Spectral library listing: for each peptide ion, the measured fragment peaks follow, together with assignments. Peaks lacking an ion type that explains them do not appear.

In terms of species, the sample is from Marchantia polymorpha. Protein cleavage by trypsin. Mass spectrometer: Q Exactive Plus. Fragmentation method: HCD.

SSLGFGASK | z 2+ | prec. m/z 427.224
<peaks>
566.292,1000 (y6)
129.102,735 (y1-H2O)
147.112,510 (y1)
120.081,452 (immonium F)
147.076,433 (a2)
679.378,411 (y7)
130.086,375 (y1-NH3)
175.071,295 (b2)
234.144,223 (y2)
362.202,222 (y4)
240.133,204 (internal SLG-H2O)
509.268,185 (y5)
270.144,159 (b3-H2O)
258.144,117 (internal SLG)
157.060,115 (b2-H2O)
305.180,110 (y3)
262.117,107 (internal GFG)
766.405,82 (y8)
216.133,74 (y2-H2O)
</peaks>
Probability: 0.99

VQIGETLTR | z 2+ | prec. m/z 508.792
<peaks>
789.447,1000 (y7)
228.134,709 (b2)
676.361,610 (y6)
211.107,223 (b2-NH3)
450.250,170 (y8-H2O++)
175.119,129 (y1)
900.478,129 (y8-NH3)
490.298,127 (y4)
187.071,75 (internal GE)
159.076,75 (internal GE-CO)
200.139,51 (a2)
619.341,50 (y5)
102.055,49 (immonium E)
101.071,44 (immonium Q)
917.504,40 (y8)
197.128,38 (internal TL-H2O)
214.154,35 (internal QI-CO)
288.118,34 (internal GET)
276.167,30 (y2)
389.251,30 (y3)
341.218,28 (b3)
242.150,26 (internal QI)
658.353,22 (y6-H2O)
215.138,21 (internal TL)
</peaks>
Probability: 0.99